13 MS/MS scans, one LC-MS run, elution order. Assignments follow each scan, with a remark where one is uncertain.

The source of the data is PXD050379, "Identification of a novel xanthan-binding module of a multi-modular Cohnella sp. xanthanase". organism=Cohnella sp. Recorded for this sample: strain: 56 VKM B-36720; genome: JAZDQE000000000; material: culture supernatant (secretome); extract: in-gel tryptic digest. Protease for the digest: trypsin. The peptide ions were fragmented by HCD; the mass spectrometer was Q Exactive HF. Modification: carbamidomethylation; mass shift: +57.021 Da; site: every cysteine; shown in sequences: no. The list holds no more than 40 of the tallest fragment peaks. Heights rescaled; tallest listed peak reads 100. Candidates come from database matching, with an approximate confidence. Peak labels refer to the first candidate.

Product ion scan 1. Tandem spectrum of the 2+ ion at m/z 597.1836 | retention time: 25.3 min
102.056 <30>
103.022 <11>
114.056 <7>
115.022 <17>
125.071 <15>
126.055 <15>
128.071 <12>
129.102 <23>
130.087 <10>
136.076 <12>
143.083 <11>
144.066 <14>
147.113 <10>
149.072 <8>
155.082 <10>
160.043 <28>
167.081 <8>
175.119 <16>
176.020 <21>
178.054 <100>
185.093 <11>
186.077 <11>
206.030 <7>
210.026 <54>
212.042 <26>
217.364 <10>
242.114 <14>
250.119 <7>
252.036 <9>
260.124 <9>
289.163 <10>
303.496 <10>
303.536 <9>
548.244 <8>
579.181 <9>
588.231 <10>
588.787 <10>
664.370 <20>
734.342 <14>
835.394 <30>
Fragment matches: no assignments
Shortlist: none found

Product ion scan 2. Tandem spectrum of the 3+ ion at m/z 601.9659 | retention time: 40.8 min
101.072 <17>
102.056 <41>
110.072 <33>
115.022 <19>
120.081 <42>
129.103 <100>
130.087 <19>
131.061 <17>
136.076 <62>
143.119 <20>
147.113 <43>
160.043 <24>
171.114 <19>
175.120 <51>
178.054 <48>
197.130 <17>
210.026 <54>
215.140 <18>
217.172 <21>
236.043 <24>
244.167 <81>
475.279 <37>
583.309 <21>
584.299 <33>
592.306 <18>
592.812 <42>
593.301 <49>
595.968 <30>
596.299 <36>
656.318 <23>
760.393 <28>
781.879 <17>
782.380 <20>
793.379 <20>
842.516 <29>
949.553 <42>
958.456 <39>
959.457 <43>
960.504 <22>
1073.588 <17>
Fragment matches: 136.076 [imm Y], 175.120 [y1+], 120.081 [imm F], 102.056 [imm E], 596.299 [precursor-NH3+++], 110.072 [imm H], 595.968 [precursor-H2O+++], 656.318 [y6+], 793.379 [y7+], 782.380 [y14++ M+1], 781.879 [y14++], 101.072 [a1+]
Shortlist:
#1 QLGTSYLTFHGAEHSR	0.45
#2 another sequence or form	0.55

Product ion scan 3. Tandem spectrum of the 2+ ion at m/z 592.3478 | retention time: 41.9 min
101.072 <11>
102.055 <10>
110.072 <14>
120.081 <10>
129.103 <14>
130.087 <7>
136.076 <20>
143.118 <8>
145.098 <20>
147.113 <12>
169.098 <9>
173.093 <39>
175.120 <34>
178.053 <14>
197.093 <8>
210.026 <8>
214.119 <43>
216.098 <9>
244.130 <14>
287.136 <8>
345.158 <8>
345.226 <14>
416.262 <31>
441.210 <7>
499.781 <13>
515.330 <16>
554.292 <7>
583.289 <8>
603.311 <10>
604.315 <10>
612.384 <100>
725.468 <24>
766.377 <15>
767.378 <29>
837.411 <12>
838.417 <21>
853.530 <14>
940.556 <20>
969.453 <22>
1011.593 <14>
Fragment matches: 612.384 [y6+], 173.093 [b2+], 175.120 [y1+], 416.262 [y4+], 725.468 [y7+], 145.098 [a2+], 940.556 [y9+], 515.330 [y5+], 244.130 [b3+], 1011.593 [y10+], 101.072 [imm Q], 216.098 [internal-QS], 287.136 [internal-AQS], 554.292 [b6-H2O+], 441.210 [b5-H2O+]
Shortlist:
#1 TAAQSLPVLAGR	0.40
#2 TAAQLSPVLAGR	0.35
#3 another sequence or form	0.25
The order of two neighbouring residues is in doubt.
Likely co-fragmented peptide: VNMAYEAIDR/2 at m/z 591.29, with 214.119 [b2+], 345.158 [b3+], 603.311 [y5+], 766.377 [y6+], 837.411 [y7+]

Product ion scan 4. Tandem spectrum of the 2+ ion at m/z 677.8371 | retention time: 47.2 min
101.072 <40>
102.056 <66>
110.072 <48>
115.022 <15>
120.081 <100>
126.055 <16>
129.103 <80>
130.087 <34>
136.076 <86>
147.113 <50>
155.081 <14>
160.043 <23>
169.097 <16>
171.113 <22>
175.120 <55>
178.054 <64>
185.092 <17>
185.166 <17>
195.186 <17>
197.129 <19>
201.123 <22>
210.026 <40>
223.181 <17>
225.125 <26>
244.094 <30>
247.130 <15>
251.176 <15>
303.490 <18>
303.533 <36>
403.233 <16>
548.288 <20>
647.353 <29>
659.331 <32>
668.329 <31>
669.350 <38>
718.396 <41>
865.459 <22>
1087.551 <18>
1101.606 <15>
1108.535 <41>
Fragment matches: no assignments
Shortlist: no confident match

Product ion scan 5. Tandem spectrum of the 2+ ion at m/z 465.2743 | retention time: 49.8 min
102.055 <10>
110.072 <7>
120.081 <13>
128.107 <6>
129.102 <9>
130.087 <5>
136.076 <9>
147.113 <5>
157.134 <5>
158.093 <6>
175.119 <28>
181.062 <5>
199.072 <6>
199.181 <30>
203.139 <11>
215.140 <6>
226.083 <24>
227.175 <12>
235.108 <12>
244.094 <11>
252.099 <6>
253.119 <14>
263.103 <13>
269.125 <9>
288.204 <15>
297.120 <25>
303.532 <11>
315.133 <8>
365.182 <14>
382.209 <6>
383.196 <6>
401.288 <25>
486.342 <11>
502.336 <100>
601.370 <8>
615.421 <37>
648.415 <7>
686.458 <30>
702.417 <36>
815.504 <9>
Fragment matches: 502.336 [y4+], 615.421 [y5+], 686.458 [y6+], 199.181 [internal-LL-CO], 175.119 [y1+], 401.288 [y3+], 297.120 [b3-H2O+], 226.083 [b2-H2O+], 288.204 [y2+], 227.175 [internal-LL], 244.094 [b2+], 102.055 [a1+], 315.133 [b3+], 158.093 [y1-NH3+], 215.140 [internal-LT]
Shortlist:
#1 ENALTLLR	0.98

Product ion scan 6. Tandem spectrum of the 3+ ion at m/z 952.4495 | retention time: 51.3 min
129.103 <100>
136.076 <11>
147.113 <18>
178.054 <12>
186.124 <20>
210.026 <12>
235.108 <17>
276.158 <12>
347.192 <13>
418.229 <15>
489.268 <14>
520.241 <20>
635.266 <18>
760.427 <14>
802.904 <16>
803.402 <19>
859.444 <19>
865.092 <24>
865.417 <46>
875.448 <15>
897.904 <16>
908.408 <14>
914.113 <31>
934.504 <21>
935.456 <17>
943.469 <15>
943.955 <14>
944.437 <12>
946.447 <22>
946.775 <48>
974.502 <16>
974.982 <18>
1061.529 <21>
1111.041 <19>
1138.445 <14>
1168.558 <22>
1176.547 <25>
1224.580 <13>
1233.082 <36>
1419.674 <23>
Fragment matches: no assignments
Shortlist: no peptide assigned

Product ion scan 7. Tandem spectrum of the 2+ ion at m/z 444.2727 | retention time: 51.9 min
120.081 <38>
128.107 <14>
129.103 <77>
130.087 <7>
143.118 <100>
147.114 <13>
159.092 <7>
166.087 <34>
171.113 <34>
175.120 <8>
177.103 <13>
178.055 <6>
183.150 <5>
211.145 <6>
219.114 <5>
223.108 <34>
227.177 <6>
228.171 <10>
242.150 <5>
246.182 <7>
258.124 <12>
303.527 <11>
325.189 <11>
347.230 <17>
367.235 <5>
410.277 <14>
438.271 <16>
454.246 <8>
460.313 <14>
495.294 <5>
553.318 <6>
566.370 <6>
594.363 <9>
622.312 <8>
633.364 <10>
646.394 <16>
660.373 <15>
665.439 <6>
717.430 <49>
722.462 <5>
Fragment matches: 143.118 [a2+], 129.103 [y1-H2O+], 717.430 [y6+], 171.113 [b2+], 347.230 [y3+], 646.394 [y5+], 460.313 [y4+], 147.114 [y1+], 228.171 [y2-H2O+], 130.087 [y1-NH3+], 159.092 [imm W], 246.182 [y2+], 242.150 [b3+]
Shortlist:
#1 GIAWITVK	0.95

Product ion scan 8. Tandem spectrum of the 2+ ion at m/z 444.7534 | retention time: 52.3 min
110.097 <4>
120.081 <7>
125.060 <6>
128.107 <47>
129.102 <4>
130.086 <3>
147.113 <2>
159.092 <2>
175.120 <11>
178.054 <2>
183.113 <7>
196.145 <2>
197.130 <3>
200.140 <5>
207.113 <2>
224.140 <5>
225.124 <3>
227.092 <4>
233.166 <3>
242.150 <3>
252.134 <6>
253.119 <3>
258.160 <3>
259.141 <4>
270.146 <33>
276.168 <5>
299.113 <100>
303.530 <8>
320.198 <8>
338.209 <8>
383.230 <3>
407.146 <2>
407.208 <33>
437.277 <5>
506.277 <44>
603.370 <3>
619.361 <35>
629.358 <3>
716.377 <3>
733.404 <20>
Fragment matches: no assignments
Shortlist: none found

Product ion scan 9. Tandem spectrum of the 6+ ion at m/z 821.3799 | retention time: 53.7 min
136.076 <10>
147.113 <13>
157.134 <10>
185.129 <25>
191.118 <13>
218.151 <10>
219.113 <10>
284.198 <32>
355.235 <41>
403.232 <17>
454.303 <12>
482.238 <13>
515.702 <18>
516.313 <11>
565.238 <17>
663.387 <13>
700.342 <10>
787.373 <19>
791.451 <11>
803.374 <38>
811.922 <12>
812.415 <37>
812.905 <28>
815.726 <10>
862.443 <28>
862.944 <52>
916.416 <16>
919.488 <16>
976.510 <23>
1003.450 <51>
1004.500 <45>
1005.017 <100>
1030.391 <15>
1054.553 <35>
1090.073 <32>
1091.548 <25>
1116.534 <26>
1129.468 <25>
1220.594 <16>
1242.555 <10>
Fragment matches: no assignments
Shortlist: unassigned

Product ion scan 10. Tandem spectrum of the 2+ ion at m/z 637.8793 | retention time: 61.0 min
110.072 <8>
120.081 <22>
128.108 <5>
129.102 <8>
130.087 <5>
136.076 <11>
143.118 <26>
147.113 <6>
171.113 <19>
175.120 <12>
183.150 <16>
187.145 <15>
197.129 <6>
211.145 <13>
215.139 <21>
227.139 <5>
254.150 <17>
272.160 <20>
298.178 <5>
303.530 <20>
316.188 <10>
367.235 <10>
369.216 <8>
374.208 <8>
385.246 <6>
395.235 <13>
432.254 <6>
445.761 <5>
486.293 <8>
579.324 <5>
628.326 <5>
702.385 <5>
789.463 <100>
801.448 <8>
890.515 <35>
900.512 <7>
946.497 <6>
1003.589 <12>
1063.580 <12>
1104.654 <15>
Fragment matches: 890.515 [y7+], 143.118 [a2+], 120.081 [imm F], 272.160 [b3+], 171.113 [b2+], 254.150 [b3-H2O+], 1104.654 [y9+], 1003.589 [y8+], 175.120 [y1+], 367.235 [b4-H2O+], 385.246 [b4+], 445.761 [y7++]
Shortlist:
#1 IGTINLFDLIR	0.65
#2 another sequence or form	0.35

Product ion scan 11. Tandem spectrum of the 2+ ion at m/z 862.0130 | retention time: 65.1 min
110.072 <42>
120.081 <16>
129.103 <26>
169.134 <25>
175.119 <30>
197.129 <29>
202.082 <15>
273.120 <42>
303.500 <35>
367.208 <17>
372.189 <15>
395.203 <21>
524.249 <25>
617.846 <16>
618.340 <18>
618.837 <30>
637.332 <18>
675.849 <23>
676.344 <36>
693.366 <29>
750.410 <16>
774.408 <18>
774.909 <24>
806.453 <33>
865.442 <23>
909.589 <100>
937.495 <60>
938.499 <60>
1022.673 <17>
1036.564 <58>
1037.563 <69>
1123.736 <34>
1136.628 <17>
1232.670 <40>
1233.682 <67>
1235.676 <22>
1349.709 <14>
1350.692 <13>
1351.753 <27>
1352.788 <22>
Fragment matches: no assignments
Shortlist: not identified

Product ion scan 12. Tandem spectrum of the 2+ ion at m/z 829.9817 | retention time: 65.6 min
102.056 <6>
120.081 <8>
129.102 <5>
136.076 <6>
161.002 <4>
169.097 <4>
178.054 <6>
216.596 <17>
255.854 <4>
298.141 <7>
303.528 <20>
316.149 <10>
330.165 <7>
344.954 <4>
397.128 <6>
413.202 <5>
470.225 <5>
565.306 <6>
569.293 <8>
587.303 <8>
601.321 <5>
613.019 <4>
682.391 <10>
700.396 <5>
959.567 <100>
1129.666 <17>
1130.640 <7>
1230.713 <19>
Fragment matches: 959.567 [y9+], 1230.713 [y12+], 1129.666 [y11+], 316.149 [b3+], 569.293 [b6-H2O+], 587.303 [b6+], 120.081 [imm F], 298.141 [b3-H2O+], 330.165 [internal-SEL], 565.306 [y5+], 102.056 [imm E], 700.396 [b7+], 169.097 [b2-H2O+]
Shortlist:
#1 VSELTGIPIAIFSVGR	0.90

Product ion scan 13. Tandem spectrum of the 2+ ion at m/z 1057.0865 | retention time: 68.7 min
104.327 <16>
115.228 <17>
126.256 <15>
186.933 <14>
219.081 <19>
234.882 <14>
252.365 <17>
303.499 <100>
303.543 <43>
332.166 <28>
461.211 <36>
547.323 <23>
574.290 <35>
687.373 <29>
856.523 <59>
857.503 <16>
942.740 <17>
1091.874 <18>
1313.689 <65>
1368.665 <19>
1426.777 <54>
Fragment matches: 1313.689 [y12+], 856.523 [y8+], 1426.777 [y13+], 461.211 [b4+], 574.290 [b5+], 687.373 [b6+], 332.166 [b3+], 547.323 [y5+], 219.081 [b2+]
Shortlist:
#1 M[Oxidation]ALELLLNDDIPLVTLTGR	0.90